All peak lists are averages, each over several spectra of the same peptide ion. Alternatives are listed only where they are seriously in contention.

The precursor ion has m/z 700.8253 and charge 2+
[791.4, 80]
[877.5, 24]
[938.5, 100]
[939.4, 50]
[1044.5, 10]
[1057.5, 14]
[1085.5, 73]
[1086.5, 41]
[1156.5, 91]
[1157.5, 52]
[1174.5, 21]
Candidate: RSLS[+79.9663]AYMFFAK (75%) / RS[+79.9663]LSAYMFFAK (25%)
The peaks do not settle the modification site.
Assigned peaks for the leading candidate:
[791.4, 80] b7-H3PO4
[877.5, 24] y7
[938.5, 100] b8-H3PO4
[939.4, 50] b8-H3PO4 isotope
[1044.5, 10] y8
[1057.5, 14] ?
[1085.5, 73] b9-H3PO4
[1086.5, 41] b9-H3PO4 isotope
[1156.5, 91] b10-H3PO4
[1157.5, 52] y9
[1174.5, 21] ?

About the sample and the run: Species sampled: Plasmodium falciparum. Peptide fragmentation: CID. MS2 resolution: low (0.5 m/z tolerance).